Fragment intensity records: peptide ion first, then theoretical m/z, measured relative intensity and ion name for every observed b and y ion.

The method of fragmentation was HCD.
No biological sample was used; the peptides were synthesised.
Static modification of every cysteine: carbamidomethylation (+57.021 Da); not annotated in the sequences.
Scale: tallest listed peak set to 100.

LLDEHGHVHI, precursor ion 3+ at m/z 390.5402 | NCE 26
1. 132.102;5 <y(1)>
2. 227.175;6 <b(2)>
3. 269.161;33 <y(2)>
4. 281.658;1 <y(5)++>
5. 342.202;1 <b(3)>
6. 350.188;25 <y(6)++>
7. 368.229;5 <y(3)>
8. 414.709;18 <y(7)++>
9. 472.223;99 <y(8)++>
10. 505.288;4 <y(4)>
11. 519.759;9 <b(9)++>
12. 528.765;100 <y(9)++>
13. 562.310;20 <y(5)>
14. 699.369;8 <y(6)>
15. 802.384;2 <b(7)>
16. 828.411;2 <y(7)>
17. 901.453;2 <b(8)>
18. 943.438;3 <y(8)>

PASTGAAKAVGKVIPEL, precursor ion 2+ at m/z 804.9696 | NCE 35
1. 132.102;2 <y(1)>
2. 169.097;16 <b(2)>
3. 256.129;11 <b(3)>
4. 261.145;9 <y(2)>
5. 357.177;4 <b(4)>
6. 358.197;100 <y(3)>
7. 414.198;2 <b(5)>
8. 471.281;8 <y(4)>
9. 485.235;6 <b(6)>
10. 520.298;7 <b(12)++>
11. 556.273;7 <b(7)>
12. 569.833;16 <b(13)++>
13. 626.375;10 <b(14)++>
14. 626.885;5 <y(13)++>
15. 674.901;1 <b(15)++>
16. 684.367;10 <b(8)>
17. 720.925;2 <y(15)++>
18. 755.405;10 <b(9)>
19. 854.473;13 <b(10)>
20. 911.495;4 <b(11)>
21. 925.572;1 <y(9)>
22. 1039.589;6 <b(12)>
23. 1053.667;2 <y(10)>
24. 1124.704;2 <y(11)>
25. 1138.658;16 <b(13)>
26. 1195.741;1 <y(12)>
27. 1251.742;34 <b(14)>
28. 1252.762;16 <y(13)>
29. 1353.810;1 <y(14)>

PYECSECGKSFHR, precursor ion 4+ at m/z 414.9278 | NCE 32
1. 156.593;3 <y(2)++>
2. 175.119;46 <y(1)>
3. 230.127;2 <y(3)++>
4. 261.123;41 <b(2)>
5. 273.643;4 <y(4)++>
6. 297.813;4 <y(7)+++>
7. 312.178;29 <y(2)>
8. 337.690;8 <y(5)++>
9. 366.201;23 <y(6)++>
10. 390.166;44 <b(3)>
11. 446.216;62 <y(7)++>
12. 459.246;25 <y(3)>
13. 510.738;8 <y(8)++>
14. 546.278;100 <y(4)>
15. 550.197;16 <b(4)>
16. 554.254;13 <y(9)++>
17. 634.269;8 <y(10)++>
18. 637.229;5 <b(5)>
19. 674.373;14 <y(5)>
20. 698.790;1 <y(11)++>
21. 731.395;30 <y(6)>
22. 766.271;2 <b(6)>
23. 891.425;8 <y(7)>
24. 1020.468;2 <y(8)>
25. 1107.500;2 <y(9)>

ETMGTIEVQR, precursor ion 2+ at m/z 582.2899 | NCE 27
1. 175.119;42 <y(1)>
2. 231.098;16 <b(2)>
3. 303.178;22 <y(2)>
4. 402.246;23 <y(3)>
5. 467.245;12 <y(8)++>
6. 531.289;91 <y(4)>
7. 644.373;63 <y(5)>
8. 745.420;33 <y(6)>
9. 802.442;100 <y(7)>
10. 933.482;47 <y(8)>

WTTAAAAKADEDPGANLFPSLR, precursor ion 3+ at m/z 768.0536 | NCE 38
1. 175.119;46 <y(1)>
2. 288.134;71 <b(2)>
3. 288.203;6 <y(2)>
4. 375.235;8 <y(3)>
5. 389.182;8 <b(3)>
6. 472.288;92 <y(4)>
7. 536.301;7 <y(10)++>
8. 619.356;61 <y(5)>
9. 732.440;21 <y(6)>
10. 846.483;42 <y(7)>
11. 917.520;17 <y(8)>
12. 974.542;25 <y(9)>
13. 1071.595;100 <y(10)>
14. 1186.621;8 <y(11)>
15. 1231.559;6 <b(12)>
16. 1430.691;11 <y(13)>
17. 1501.728;14 <y(14)>

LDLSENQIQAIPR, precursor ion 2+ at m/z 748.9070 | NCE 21
1. 175.119;2 <y(1)>
2. 229.118;5 <b(2)>
3. 272.172;100 <y(2)>
4. 342.202;6 <b(3)>
5. 385.256;17 <y(3)>
6. 429.234;4 <b(4)>
7. 456.293;16 <y(4)>
8. 470.272;1 <y(8)++>
9. 534.793;1 <y(9)++>
10. 558.277;4 <b(5)>
11. 578.309;4 <y(10)++>
12. 584.352;22 <y(5)>
13. 634.852;14 <y(11)++>
14. 672.320;3 <b(6)>
15. 692.365;2 <y(12)++>
16. 697.436;13 <y(6)>
17. 800.378;7 <b(7)>
18. 825.494;6 <y(7)>
19. 913.463;8 <b(8)>
20. 939.537;13 <y(8)>
21. 1041.521;5 <b(9)>
22. 1068.580;8 <y(9)>
23. 1112.558;10 <b(10)>
24. 1155.612;12 <y(10)>
25. 1225.642;23 <b(11)>
26. 1268.696;1 <y(11)>
27. 1322.695;1 <b(12)>
28. 1383.723;1 <y(12)>

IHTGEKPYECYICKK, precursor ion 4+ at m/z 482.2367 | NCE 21
1. 147.113;1 <y(1)>
2. 251.150;27 <b(2)>
3. 274.665;1 <y(4)++>
4. 333.682;3 <b(6)++>
5. 352.198;3 <b(3)>
6. 356.197;2 <y(5)++>
7. 382.208;2 <b(7)++>
8. 409.219;1 <b(4)>
9. 420.863;26 <y(9)+++>
10. 435.238;11 <y(3)>
11. 463.562;2 <y(10)+++>
12. 525.583;7 <y(12)+++>
13. 528.261;4 <b(9)++>
14. 538.262;8 <b(5)>
15. 548.323;6 <y(4)>
16. 559.265;100 <y(13)+++>
17. 582.265;3 <y(8)++>
18. 604.952;34 <y(14)+++>
19. 608.277;9 <b(10)++>
20. 630.791;31 <y(9)++>
21. 666.357;6 <b(6)>
22. 689.808;7 <b(11)++>
23. 711.386;2 <y(5)>
24. 759.360;1 <y(11)++>
25. 787.871;2 <y(12)++>
26. 871.416;1 <y(6)>

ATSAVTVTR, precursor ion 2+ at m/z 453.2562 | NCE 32
1. 173.092;21 <b(2)>
2. 175.119;11 <y(1)>
3. 260.124;3 <b(3)>
4. 276.167;8 <y(2)>
5. 288.179;2 <y(5)++>
6. 323.698;1 <y(6)++>
7. 331.161;3 <b(4)>
8. 375.235;13 <y(3)>
9. 476.283;83 <y(4)>
10. 575.351;59 <y(5)>
11. 646.388;38 <y(6)>
12. 733.420;100 <y(7)>
13. 834.468;4 <y(8)>

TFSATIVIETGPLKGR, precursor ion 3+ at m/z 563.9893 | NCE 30
1. 175.119;5 <y(1)>
2. 232.140;9 <y(2)>
3. 249.123;37 <b(2)>
4. 285.690;1 <y(5)++>
5. 314.200;8 <y(6)++>
6. 336.155;6 <b(3)>
7. 360.235;2 <y(3)>
8. 364.724;6 <y(7)++>
9. 407.193;1 <b(4)>
10. 429.246;6 <y(8)++>
11. 485.788;17 <y(9)++>
12. 508.240;2 <b(5)>
13. 535.322;31 <y(10)++>
14. 570.372;11 <y(5)>
15. 591.864;17 <y(11)++>
16. 627.394;25 <y(6)>
17. 642.388;27 <y(12)++>
18. 677.906;19 <y(13)++>
19. 721.422;100 <y(14)++>
20. 728.441;31 <y(7)>
21. 794.956;4 <y(15)++>
22. 857.484;38 <y(8)>
23. 970.568;49 <y(9)>
24. 1069.636;32 <y(10)>
25. 1182.720;4 <y(11)>